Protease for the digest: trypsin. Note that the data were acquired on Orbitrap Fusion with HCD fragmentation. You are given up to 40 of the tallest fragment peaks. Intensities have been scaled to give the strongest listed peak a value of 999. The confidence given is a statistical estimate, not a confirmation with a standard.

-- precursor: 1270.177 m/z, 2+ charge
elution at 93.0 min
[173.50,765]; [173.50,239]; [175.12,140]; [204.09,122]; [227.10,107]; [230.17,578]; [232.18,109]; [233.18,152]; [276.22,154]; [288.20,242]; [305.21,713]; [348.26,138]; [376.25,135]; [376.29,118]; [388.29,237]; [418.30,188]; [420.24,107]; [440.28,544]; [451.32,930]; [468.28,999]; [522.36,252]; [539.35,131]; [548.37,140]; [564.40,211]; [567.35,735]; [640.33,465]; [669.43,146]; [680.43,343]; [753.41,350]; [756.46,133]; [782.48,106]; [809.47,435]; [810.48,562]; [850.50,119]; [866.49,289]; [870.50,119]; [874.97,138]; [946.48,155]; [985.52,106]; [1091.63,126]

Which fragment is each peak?
y1 +K[TMTpro] = 451.32 | y2 +A = 522.36 | y3 +F = 669.43 | y4 +S = 756.46 | y5 +N = 870.50 | y6 +D = 985.52 | b1 +[TMTpro]-Y = 468.28 | b2 +V = 567.35 | b3 +L = 680.43 | b4 +E = 809.47 | a1 = 440.28 | a2 = 539.35 | int. EP = 227.10 | tag ion = 305.21

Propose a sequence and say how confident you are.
{"[TMTpro]-YVLEPEISFTADNSFAK[TMTpro]": 0.99}

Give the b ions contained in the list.
b1, b2, b3 and b4.